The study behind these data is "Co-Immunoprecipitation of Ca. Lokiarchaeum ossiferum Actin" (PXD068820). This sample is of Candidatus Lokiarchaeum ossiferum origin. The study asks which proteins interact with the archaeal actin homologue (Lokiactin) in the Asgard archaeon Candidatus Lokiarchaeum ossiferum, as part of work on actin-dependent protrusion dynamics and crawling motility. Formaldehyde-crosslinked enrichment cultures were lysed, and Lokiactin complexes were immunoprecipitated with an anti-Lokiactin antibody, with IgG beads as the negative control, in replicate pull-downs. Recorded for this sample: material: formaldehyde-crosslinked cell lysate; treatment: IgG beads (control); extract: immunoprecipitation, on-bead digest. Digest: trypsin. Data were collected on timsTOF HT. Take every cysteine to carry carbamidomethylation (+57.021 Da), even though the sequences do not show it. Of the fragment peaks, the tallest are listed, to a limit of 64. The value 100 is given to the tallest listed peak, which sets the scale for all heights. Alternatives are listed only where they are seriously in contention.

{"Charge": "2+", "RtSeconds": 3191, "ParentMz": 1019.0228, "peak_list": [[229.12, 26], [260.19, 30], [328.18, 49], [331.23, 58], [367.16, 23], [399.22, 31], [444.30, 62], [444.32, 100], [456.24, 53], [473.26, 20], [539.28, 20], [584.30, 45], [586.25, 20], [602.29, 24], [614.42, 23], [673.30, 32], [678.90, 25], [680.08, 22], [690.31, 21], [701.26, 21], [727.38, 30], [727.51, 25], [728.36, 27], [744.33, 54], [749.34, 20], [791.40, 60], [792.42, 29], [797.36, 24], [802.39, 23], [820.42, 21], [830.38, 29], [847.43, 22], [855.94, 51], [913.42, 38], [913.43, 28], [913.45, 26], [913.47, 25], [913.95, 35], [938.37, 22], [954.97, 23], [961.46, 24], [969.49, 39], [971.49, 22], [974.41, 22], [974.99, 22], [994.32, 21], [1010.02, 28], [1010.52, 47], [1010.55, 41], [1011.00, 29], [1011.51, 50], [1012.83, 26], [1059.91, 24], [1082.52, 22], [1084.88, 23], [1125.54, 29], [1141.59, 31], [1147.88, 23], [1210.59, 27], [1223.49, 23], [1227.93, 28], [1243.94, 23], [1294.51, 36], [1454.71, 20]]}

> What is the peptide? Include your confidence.
VLDAGQCNDSYSLAVIALK
Estimated confidence: high

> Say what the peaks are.
260.19: y(2), 328.18: b(3), 331.23: y(3), 399.22: b(4), 444.32: y(4), 456.24: b(5), 584.30: b(6), 614.42: y(6), 727.38: y(13)^2+, 727.51: y(7), 744.33: b(7), 791.40: y(14)^2+, 969.49: y(18)^2+, 1010.02: p-H2O^2+, 1010.52: p-NH3^2+, 1223.49: b(11)